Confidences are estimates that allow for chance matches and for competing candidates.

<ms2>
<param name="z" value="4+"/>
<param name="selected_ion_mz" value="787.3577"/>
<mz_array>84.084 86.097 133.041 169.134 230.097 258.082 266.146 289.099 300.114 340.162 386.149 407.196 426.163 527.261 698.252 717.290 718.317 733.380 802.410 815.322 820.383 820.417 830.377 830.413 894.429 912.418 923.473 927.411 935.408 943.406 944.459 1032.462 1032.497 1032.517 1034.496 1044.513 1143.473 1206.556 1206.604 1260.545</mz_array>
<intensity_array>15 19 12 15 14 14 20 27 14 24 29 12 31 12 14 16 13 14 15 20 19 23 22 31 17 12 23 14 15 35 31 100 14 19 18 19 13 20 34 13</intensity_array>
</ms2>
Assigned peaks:
733.38	y7
820.38	y8 +S
935.41	y9 +D
1032.46	y10 +P
407.20	b3 +KYD
830.41	b6 +FYI
944.46	b7 +N
1206.56	y23-H2O++
927.41	b7-NH3
289.10	int(GAC[Carbamidomethyl])
386.15	int(PC[Carbamidomethyl]Q)
86.10	imm L/I
Hits:
- KYDFYINVC[Carbamidomethyl]GPVSVSPC[Carbamidomethyl]QPDSGAC[Carbamidomethyl]QVAK	90%
Modifications: carbamidomethylation on C9, carbamidomethylation on C17 and carbamidomethylation on C24 | Elemental formula: C136H208N36O44S3 | Calculated monoisotopic mass: 3145.4307 Da | Precursor error: -9.2 ppm | Intensity explained: 39% | Backbone bonds with an ion: 7 of 27 | Measured neutral mass: 3145.402 Da | Stretches of unproven order: K1-D3, F4-I6, V8-Q18, G22-K28

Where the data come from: Sample from Homo sapiens. Shotgun proteome profiling of a human induced pluripotent stem cell line using a long monolithic silica C18 column without prefractionation. Replicate injections were measured to build a protein database; no experimental comparison is designed. Recorded for this sample: material: induced pluripotent stem cells; strain: 32R1-P32. Protease for the digest: trypsin. Spectra from TripleTOF 5600.